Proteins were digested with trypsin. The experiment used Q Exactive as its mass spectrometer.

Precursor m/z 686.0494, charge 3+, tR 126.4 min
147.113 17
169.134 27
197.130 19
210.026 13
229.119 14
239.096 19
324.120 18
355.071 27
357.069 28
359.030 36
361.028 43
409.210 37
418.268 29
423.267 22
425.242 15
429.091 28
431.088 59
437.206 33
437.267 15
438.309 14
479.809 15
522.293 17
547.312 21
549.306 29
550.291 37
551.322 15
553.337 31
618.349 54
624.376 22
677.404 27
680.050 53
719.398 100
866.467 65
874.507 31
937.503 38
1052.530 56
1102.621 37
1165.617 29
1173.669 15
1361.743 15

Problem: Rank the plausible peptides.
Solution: QPDLIKPVLDAFTAETGIK (confidence 0.99)

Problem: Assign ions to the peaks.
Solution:
* 147.11 = y1
* 169.13 = int PV-CO
* 197.13 = int PV
* 229.12 = int DL
* 324.12 = b3-NH3
* 418.27 = y4
* 425.24 = int PVLD
* 437.21 = b4-NH3
* 437.27 = b8-H2O^2+
* 438.31 = int IKPV
* 547.31 = y5
* 549.31 = b5-H2O
* 550.29 = b5-NH3
* 551.32 = b10-H2O^2+
* 618.35 = y6
* 677.40 = b6-H2O
* 680.05 = p-H2O^3+
* 719.40 = y7
* 866.47 = y8
* 874.51 = b8-NH3
* 937.50 = y9
* 1052.53 = y10
* 1102.62 = b10-NH3
* 1165.62 = y11
* 1361.74 = y13

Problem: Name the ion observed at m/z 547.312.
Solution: Peak m/z 547.312 -> y5: the last 5 residues (ETGIK), charge 1+.